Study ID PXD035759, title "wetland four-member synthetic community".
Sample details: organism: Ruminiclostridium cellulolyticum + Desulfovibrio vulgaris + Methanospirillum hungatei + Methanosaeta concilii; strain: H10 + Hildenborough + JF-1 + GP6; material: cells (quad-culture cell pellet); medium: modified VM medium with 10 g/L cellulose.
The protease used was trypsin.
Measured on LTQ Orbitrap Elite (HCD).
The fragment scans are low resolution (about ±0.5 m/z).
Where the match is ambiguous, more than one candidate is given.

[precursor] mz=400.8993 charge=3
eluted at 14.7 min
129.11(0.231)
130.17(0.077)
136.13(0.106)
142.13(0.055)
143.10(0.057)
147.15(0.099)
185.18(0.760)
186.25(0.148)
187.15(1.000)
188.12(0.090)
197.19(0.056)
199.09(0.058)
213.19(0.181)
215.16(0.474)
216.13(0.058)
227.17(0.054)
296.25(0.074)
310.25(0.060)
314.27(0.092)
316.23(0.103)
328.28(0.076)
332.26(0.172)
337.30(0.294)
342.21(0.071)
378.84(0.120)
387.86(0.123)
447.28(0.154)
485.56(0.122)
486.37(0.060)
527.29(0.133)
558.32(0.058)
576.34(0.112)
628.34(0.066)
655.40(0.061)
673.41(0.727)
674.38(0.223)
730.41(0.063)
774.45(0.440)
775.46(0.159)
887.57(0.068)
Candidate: VITLTPEDGKK, very strong
Chemical formula: C53H93N13O18 | Theoretical neutral mass: 1199.6762 Da | Precursor mass error: -0.1 ppm | Bonds covered: 8 of 10 | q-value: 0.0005 | Taxon: Ruminiclostridium cellulolyticum | Observed mass: 1199.676 Da
Assignments: 129.11 is y1-H2O; 147.15 is y1; 185.18 is a2; 213.19 is b2; 296.25 is b3-H2O; 314.27 is b3; 328.28 is y6-H2O^2; 332.26 is y3; 337.30 is y6^2; 378.84 is y7-H2O^2; 387.86 is y7^2; 447.28 is y4; 558.32 is y5-H2O; 576.34 is y5; 655.40 is y6-H2O; 673.41 is y6; 674.38 is y6 iso1; 774.45 is y7; 775.46 is y7 iso1; 887.57 is y8